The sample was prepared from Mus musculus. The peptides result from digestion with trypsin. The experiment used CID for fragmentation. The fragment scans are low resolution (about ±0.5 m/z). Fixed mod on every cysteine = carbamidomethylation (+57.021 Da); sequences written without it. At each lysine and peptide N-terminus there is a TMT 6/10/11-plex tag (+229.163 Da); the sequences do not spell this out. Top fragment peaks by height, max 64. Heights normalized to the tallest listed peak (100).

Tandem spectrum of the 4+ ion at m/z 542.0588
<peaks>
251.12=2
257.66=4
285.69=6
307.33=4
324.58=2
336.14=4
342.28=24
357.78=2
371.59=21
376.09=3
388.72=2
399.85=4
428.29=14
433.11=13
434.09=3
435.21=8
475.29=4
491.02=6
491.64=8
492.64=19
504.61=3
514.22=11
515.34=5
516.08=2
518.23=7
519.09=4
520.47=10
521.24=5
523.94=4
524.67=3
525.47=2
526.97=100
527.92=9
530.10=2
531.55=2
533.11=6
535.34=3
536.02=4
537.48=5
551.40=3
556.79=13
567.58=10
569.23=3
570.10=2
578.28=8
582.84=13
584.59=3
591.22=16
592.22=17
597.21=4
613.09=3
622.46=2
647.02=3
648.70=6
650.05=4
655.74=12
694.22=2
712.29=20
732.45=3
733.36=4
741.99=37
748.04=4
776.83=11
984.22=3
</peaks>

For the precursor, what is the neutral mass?
First m/z − 1.00728, then × 4: 2164.206 Da.

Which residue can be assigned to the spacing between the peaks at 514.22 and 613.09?
The residue mass of valine (V) is 99.07, which matches the gap of 98.87.

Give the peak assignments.
376.09	y1+ +K
433.11	y2+ +G
342.28	y4++ +LH
435.21	y6++ +AD
491.64	y7++ +L
526.97	y8++ +A
591.22	y9++ +Q
655.74	y10++ +E
712.29	y11++ +L
776.83	y12++ +E
514.22	b2+ +FH
613.09	b3+ +V
371.59	b4++ +E
428.29	b5++ +L
492.64	b6++ +E
556.79	b7++ +Q
592.22	b8++ +A
648.70	b9++ +L
741.99	b11++ +AD
434.09	y2+ M+1

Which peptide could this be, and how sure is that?
1) FHVELEQALADLHGK (confidence 0.99)